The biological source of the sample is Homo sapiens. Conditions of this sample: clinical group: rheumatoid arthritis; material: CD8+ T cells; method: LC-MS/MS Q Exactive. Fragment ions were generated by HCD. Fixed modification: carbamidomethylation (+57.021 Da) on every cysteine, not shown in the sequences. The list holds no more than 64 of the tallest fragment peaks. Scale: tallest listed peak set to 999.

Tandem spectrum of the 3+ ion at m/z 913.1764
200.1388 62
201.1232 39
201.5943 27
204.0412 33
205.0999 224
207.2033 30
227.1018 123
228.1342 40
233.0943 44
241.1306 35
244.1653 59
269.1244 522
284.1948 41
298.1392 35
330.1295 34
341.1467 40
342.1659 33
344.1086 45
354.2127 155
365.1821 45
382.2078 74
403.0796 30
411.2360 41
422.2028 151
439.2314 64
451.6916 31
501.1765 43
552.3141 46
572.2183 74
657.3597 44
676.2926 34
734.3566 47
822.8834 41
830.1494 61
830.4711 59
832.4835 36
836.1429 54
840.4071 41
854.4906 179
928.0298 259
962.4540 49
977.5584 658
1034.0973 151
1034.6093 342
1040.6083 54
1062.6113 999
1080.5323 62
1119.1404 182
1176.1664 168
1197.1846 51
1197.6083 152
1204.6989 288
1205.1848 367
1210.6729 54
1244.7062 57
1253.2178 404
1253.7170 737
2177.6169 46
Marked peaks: 200.14: int NL-CO; 201.12: y2-H2O; 205.10: a2; 228.13: int NL; 233.09: b2; 269.12: int PGN; 284.19: int LGI; 382.21: int PGNL; 439.23: int PGNLG; 552.31: int PGNLGI; 854.49: y16^2; 928.03: y17^2; 977.56: y18^2; 1034.10: y19^2; 1062.61: y20^2; 1119.14: y21^2; 1176.17: y22^2; 1204.70: y23^2; 1210.67: b23^2; 1244.71: y24-NH3^2; 1253.22: y24^2; 1253.72: y24^2 isotope
Call: MTPGNLGIVFGPTLLRPRPTEATVSL
Certainty: 0.90
Modifications: none
Formula: C123H205N33O35S
Monoisotopic mass: 2736.4997 Da
Precursor mass error: +2.8 ppm
Intensity explained: 67%
Source protein: Rho GTPase-activating protein 45 (ARHGAP45, Q92619)
Residues: 925-950
Observed mass: 2736.507 Da
Order taken from the database: M1-T2, G11-T23, V24-L26